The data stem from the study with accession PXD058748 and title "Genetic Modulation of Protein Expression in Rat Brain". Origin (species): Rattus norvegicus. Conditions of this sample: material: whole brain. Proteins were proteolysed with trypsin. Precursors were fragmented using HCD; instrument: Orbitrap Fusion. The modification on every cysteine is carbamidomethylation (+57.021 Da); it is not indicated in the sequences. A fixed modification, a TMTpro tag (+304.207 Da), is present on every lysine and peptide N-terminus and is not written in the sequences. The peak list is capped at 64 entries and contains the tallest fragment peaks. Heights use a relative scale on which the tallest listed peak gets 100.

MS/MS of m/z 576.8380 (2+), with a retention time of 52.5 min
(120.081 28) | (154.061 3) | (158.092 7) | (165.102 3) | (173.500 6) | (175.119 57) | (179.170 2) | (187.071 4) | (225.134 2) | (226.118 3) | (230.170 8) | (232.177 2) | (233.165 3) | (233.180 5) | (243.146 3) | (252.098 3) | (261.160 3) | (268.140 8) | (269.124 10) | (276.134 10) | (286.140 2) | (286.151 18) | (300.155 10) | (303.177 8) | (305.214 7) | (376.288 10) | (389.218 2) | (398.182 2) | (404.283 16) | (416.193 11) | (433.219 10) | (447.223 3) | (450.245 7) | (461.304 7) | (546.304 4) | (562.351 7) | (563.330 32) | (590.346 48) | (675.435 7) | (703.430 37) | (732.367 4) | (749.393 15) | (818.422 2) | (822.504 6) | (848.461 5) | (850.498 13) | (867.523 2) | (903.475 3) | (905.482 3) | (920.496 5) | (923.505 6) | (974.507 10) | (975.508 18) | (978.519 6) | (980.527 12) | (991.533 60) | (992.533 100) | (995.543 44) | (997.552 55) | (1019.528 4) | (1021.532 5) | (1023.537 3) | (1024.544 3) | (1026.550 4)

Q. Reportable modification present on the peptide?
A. No, nothing to report.

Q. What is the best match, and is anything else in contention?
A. {"VGELFQR": "99%"}

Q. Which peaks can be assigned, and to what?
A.
175.119 → y1 +R
303.177 → y2 +Q
450.245 → y3 +F
563.330 → y4 +L
749.393 → y6 +GE
404.283 → b1 +V
461.304 → b2 +G
590.346 → b3 +E
703.430 → b4 +L
850.498 → b5 +F
158.092 → y1-NH3
286.151 → y2-NH3
433.219 → y3-NH3
546.304 → y4-NH3
732.367 → y6-NH3
376.288 → a1
562.351 → a3
675.435 → a4
822.504 → a5
187.071 → int. GE
233.165 → int. LF-CO
261.160 → int. LF
276.134 → int. FQ
300.155 → int. GEL
389.218 → int. LFQ
447.223 → int. GELF
120.081 → imm. F
305.214 → whole tag

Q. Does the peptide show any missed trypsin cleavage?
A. Missed cleavages: none.

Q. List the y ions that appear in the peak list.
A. y1, y2, y3, y4 and y6.

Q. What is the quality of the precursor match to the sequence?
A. The calculated m/z comes out at 576.8385, for an error of -0.8 ppm.

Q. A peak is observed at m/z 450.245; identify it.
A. The peak at m/z 450.245 is the ion y3, which here means the last 3 residues (FQR), charge 1+.